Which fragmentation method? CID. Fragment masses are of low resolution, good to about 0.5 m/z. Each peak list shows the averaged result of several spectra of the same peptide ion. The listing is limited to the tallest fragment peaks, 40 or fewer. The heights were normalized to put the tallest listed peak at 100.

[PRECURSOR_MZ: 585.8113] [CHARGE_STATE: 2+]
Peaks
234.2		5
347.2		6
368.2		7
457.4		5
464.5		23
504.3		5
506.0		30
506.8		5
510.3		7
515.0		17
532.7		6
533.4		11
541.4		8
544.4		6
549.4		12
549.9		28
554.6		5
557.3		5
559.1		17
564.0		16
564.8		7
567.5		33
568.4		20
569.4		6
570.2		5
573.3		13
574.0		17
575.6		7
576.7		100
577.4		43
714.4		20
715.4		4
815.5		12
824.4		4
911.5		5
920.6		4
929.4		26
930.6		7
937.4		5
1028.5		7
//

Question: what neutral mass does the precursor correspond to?
Take the m/z, subtract 1.00728, multiply what remains by 2, and you get 1169.608 Da.

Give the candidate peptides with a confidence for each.
AAVNTFGYISK [near certain, 99%]

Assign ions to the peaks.
234.2 -> y2+; 347.2 -> y3+; 457.4 -> b5+; 506.0 -> y9-H2O++; 510.3 -> y4+; 515.0 -> y9++; 549.4 -> y5-H2O+; 567.5 -> y5+; 576.7 -> parent-H2O++; 714.4 -> y6+; 715.4 -> y6+ iso1; 815.5 -> y7+; 824.4 -> b8+; 911.5 -> y8-H2O+; 920.6 -> b9-NH3+; 929.4 -> y8+; 930.6 -> y8+ iso1; 937.4 -> b9+; 1028.5 -> y9+